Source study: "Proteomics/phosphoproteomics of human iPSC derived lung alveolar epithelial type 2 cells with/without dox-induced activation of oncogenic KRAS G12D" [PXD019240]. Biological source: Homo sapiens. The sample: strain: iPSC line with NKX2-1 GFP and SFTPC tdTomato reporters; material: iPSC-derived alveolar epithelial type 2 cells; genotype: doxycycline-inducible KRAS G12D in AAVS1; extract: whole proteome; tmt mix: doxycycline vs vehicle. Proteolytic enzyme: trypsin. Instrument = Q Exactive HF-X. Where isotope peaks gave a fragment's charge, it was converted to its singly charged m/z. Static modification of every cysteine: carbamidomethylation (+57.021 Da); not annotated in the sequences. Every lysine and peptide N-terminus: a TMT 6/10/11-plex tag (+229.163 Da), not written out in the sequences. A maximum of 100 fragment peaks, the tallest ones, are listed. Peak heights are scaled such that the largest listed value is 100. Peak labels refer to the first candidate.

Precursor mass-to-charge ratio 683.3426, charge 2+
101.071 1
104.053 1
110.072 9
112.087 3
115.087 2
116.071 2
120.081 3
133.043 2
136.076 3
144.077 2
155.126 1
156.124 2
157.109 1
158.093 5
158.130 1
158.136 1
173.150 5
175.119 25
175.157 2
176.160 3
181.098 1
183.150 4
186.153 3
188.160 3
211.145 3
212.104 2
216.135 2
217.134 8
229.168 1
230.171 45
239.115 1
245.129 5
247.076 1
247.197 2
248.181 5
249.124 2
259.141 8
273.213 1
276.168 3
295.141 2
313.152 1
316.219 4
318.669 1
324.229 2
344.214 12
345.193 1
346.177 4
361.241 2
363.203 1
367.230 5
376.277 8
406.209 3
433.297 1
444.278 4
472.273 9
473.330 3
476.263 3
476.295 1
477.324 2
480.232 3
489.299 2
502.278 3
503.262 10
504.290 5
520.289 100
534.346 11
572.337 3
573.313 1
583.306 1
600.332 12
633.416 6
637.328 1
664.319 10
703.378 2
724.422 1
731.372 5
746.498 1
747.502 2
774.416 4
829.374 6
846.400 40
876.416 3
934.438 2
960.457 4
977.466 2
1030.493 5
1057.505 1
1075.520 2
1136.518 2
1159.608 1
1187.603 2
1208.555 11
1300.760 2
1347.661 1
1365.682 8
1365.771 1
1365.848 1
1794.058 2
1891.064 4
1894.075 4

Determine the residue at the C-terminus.
Arginine (R).

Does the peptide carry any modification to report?
No, nothing to report.

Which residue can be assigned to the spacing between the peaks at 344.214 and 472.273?
Difference 128.059, in line with glutamine (Q) (residue mass 128.059).

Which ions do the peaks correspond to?
175.119: y1 +R; 276.168: y2 +T; 520.289: y4 +PF; 344.214: b1 +N; 472.273: b2 +Q; 600.332: b3 +Q; 731.372: b4 +M; 846.400: b5 +D; 157.109: y1-H2O; 158.093: y1-NH3; 259.141: y2-NH3; 406.209: y3-NH3; 502.278: y4-H2O; 503.262: y4-NH3; 583.306: b3-NH3; 829.374: b5-NH3; 316.219: a1; 444.278: a2; 572.337: a3; 703.378: a4; 1365.682: precursor; 217.134: int PF-CO; 245.129: int PF; 247.076: int MD; 249.124: int FT; 346.177: int PFT; 101.071: imm. Q; 104.053: imm. M; 112.087: imm. R-NH3; 120.081: imm. F; 230.171: tag ion

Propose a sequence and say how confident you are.
NQQMDPFTR (confident)

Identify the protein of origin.
RNA polymerase-associated protein RTF1 homolog (RTF1, Q92541), residues 588 to 596.

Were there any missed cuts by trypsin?
There are none.

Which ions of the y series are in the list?
y1, y2 and y4.